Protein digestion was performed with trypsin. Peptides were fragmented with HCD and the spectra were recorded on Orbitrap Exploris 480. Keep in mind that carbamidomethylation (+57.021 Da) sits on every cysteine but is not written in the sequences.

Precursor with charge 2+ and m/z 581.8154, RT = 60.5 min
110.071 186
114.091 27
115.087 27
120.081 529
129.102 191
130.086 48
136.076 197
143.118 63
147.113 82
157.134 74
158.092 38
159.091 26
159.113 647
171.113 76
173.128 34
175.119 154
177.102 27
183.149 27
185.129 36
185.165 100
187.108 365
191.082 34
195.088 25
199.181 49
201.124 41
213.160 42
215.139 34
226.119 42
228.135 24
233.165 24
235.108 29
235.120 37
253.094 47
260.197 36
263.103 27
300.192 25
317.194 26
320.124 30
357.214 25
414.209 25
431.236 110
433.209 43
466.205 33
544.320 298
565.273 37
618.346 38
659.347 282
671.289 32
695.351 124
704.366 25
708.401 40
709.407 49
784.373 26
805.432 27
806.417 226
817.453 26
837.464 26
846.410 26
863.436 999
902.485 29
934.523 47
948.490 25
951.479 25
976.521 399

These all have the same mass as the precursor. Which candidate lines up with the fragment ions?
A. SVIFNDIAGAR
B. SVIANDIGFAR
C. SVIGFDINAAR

Choice C, SVIGFDINAAR. b and y ions with a match: 5 for A, 5 for B and 11 for C.

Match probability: 99%
Assignments: [(863.436, "y8"), (159.113, "a2"), (120.081, "immonium F"), (976.521, "y9"), (187.108, "b2"), (544.320, "y5"), (659.347, "y6"), (806.417, "y7"), (175.119, "y1"), (431.236, "y4"), (185.165, "VI-CO internal"), (171.113, "IG internal"), (143.118, "IG-CO internal"), (433.209, "IGFD internal"), (213.160, "VI internal"), (158.092, "y1-NH3"), (320.124, "GFD internal"), (235.108, "FD-CO internal"), (263.103, "FD internal"), (846.410, "y8-NH3"), (317.194, "y3"), (414.209, "y4-NH3"), (357.214, "b4"), (300.192, "b3"), (228.135, "IN internal")]